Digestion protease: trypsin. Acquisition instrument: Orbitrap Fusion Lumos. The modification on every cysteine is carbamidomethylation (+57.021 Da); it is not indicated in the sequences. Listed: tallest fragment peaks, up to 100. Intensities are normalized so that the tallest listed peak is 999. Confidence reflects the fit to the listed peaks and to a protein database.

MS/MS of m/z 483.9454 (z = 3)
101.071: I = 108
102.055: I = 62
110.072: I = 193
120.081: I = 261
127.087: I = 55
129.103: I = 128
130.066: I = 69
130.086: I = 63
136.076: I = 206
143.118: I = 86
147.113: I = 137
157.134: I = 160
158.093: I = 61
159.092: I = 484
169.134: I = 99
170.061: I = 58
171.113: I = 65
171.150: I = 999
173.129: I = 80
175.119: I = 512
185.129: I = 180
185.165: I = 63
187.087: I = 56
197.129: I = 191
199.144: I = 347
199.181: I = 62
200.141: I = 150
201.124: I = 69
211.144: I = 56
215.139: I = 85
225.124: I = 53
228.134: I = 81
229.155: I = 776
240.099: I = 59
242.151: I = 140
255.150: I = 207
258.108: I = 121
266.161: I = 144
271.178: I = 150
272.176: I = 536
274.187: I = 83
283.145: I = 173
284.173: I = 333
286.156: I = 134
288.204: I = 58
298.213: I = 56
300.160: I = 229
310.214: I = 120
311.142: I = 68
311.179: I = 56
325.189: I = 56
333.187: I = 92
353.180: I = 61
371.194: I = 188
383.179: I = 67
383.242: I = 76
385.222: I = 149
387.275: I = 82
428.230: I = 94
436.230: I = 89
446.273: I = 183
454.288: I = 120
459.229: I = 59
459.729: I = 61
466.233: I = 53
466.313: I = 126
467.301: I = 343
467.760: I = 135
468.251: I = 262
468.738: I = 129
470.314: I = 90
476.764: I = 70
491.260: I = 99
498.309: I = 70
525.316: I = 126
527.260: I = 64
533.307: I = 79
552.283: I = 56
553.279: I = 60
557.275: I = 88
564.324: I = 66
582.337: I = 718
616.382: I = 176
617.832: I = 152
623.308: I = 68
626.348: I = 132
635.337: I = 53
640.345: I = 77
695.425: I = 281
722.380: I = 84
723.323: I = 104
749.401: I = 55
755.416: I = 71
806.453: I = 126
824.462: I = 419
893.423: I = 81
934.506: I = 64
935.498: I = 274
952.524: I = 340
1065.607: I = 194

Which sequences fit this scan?
VVWLQELGAAVHK
How sure: 99%

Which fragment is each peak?
m/z 171.15: a2
m/z 582.34: y6
m/z 159.09: Imm-W
m/z 824.46: y8
m/z 199.14: b2
m/z 952.52: y9
m/z 284.17: y2
m/z 695.43: y7
m/z 935.50: y9-17
m/z 468.25: y9-17(2+)
m/z 1065.61: y10
m/z 110.07: Imm-H
m/z 371.19: int. LQE
m/z 617.83: y11-17(2+)
m/z 385.22: b3
m/z 266.16: y2-18
m/z 242.15: int. LQ
m/z 147.11: y1
m/z 467.76: y9-18(2+)
m/z 286.16: int. VW
m/z 626.35: y11(2+)
m/z 129.10: y1-18
m/z 525.32: y5
m/z 806.45: y8-18
m/z 258.11: int. QE
m/z 101.07: Imm-Q
m/z 428.23: int. WLQ
m/z 470.31: a4
m/z 557.28: int. WLQE
m/z 143.12: int. LG-28
m/z 533.31: y10(2+)
m/z 383.24: y3
m/z 755.42: b6
m/z 498.31: b4
m/z 476.76: y9(2+)
m/z 171.11: int. LG
m/z 934.51: y9-18
m/z 130.09: y1-17
m/z 102.06: Imm-E
m/z 353.18: int. LQE-18
m/z 240.10: int. QE-18
Likely interfering peptide: DWHQGVIGILASR/3 at m/z 484.60, with y1 175.12, y3 333.19, y4 446.27, y6 616.38, b6 723.32, b8 893.42